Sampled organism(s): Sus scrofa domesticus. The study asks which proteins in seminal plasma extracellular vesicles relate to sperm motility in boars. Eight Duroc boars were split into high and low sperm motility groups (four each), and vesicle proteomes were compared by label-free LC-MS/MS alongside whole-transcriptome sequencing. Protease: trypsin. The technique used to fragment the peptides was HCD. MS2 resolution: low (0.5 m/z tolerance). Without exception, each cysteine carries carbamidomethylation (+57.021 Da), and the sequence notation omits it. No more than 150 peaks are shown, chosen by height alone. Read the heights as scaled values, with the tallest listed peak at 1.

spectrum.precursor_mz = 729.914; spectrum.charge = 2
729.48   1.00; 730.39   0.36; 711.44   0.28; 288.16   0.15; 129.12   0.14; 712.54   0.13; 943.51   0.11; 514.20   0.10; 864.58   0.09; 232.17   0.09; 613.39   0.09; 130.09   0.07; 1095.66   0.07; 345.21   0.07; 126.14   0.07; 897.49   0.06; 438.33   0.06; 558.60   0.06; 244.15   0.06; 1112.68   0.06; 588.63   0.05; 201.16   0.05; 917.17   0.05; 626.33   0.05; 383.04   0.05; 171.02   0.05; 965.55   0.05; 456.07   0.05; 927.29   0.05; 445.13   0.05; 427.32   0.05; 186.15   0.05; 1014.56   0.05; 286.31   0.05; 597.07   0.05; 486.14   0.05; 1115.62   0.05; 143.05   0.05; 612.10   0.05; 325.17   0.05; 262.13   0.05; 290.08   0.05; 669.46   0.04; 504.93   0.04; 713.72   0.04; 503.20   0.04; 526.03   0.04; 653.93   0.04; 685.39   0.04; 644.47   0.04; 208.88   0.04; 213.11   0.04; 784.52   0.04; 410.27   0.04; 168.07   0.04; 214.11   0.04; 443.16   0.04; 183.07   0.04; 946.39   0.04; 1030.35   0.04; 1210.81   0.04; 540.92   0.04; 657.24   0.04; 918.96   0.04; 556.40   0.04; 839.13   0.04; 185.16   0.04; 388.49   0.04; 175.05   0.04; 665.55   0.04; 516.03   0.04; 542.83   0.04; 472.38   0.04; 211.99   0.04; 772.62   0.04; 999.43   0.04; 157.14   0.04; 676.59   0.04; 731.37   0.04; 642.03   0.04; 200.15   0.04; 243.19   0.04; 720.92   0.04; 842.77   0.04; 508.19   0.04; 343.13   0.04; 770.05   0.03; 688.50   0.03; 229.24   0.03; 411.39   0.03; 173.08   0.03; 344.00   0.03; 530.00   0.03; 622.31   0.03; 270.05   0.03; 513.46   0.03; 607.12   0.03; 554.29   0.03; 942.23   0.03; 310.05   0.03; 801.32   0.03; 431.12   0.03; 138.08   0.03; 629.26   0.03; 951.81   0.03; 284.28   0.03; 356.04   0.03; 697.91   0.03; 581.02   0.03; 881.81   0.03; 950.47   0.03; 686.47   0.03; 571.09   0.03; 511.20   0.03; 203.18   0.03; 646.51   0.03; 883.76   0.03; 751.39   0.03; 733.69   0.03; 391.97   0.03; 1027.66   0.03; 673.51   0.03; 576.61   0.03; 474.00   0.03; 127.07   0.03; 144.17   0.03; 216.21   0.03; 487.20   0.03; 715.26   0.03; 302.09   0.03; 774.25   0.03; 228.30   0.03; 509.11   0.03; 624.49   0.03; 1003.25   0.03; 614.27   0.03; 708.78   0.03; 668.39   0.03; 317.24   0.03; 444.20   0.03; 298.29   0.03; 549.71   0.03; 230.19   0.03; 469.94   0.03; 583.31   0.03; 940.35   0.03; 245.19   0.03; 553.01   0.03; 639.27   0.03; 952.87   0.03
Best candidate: (+42.01)-TTVTATTKVPEIR (98%)
Modified residues: acetylation on the N-terminus; Chemical formula: C63H111N17O22; Monoisotopic mass: 1457.8090 Da; Matched intensity: 9%; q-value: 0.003; Observed mass: 1457.813 Da
Explained peaks:
175.05	y1
288.16	y2
514.20	y4
613.39	y5
943.51	y8
1014.56	y9
1115.62	y10
445.13	b4
720.92	precursor-H2O++
614.27	y5 iso1